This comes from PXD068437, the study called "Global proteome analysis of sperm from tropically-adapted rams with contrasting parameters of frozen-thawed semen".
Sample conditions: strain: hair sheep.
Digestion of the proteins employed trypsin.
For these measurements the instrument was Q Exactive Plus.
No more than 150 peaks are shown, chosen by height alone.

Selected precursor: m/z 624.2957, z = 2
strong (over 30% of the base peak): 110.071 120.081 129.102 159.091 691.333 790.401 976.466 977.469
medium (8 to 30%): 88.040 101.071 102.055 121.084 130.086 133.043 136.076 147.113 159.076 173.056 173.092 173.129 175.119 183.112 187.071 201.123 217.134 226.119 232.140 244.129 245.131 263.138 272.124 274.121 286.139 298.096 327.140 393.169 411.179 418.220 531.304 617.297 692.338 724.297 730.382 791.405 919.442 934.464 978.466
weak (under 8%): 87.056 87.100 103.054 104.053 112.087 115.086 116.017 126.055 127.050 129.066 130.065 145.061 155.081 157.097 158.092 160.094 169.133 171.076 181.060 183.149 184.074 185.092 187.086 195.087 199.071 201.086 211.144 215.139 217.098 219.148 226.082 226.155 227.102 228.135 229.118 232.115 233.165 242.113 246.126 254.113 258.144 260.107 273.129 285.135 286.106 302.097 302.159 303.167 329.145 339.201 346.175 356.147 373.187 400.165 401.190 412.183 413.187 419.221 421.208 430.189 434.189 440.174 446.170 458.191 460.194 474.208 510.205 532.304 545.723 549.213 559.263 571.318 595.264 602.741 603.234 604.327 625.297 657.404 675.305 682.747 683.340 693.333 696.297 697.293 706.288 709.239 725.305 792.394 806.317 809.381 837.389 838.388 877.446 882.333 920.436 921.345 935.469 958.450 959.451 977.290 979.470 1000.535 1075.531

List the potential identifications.
  DGVGEVC[Carbamidomethyl]LWGR (confidence 99%)

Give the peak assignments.
88.040 a1, 102.055 immonium E, 112.087 immonium R-NH3, 133.043 immonium C(cam), 145.061 a2, 158.092 y1-NH3, 159.091 immonium W, 160.094 immonium W M+1, 173.056 b2, 175.119 y1, 232.140 y2, 244.129 a3, 254.113 b3-H2O, 272.124 b3, 273.129 b3 M+1, 286.139 internal-VGE, 329.145 b4, 346.175 y5(2+), 401.190 y3-NH3, 418.220 y3, 419.221 y3 M+1, 440.174 b5-H2O, 446.170 internal-GEVC[Carbamidomethyl], 458.191 b5, 531.304 y4, 532.304 y4 M+1, 691.333 y5, 692.338 y5 M+1, 790.401 y6, 791.405 y6 M+1, 919.442 y7, 958.450 y8-H2O, 959.451 y8-H2O M+1, 976.466 y8, 977.469 y8 M+1, 978.466 y8 M+2, 979.470 y8 M+3, 1075.531 y9